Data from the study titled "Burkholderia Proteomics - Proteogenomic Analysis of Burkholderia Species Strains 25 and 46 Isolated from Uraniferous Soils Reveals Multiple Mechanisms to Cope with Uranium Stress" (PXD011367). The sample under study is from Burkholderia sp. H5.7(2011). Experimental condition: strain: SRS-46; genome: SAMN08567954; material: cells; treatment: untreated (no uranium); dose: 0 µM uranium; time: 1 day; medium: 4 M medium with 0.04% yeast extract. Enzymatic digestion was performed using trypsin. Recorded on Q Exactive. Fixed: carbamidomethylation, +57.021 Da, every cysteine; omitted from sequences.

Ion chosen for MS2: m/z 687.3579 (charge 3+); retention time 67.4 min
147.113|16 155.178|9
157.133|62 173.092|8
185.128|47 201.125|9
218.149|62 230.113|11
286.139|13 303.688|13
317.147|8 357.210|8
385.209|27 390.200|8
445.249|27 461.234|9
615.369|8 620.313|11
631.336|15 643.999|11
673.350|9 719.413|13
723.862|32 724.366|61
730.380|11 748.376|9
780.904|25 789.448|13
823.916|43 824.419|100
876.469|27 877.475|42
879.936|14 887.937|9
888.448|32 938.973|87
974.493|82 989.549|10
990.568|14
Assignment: IATQSLGELRQDSSLAGDAK [high, 90%]
Elemental formula: C85H146N26O33; Monoisotopic mass: 2059.0546 Da; Cleavages seen: 9 of 19; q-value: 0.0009; Neutral mass: 2059.052 Da; Stretches of unproven order: I1-A2, S5-L6, G7-D12, S13-L15, G17-D18
Fragment ions:
147.113|16(y1) 155.178|9(?)
157.133|62(a2) 173.092|8(?)
185.128|47(b2) 201.125|9(y2-17)
218.149|62(y2) 230.113|11(?)
286.139|13(?) 303.688|13(?)
317.147|8(internal TQS) 357.210|8(?)
385.209|27(?) 390.200|8(y4)
445.249|27(?) 461.234|9(y5)
615.369|8(?) 620.313|11(?)
631.336|15(?) 643.999|11(?)
673.350|9(?) 719.413|13(?)
723.862|32(y14^2+) 724.366|61(?)
730.380|11(y8-18) 748.376|9(y8)
780.904|25(?) 789.448|13(?)
823.916|43(y16^2+) 824.419|100(?)
876.469|27(?) 877.475|42(?)
879.936|14(?) 887.937|9(y17^2+)
888.448|32(?) 938.973|87(?)
974.493|82(?) 989.549|10(?)
990.568|14(?)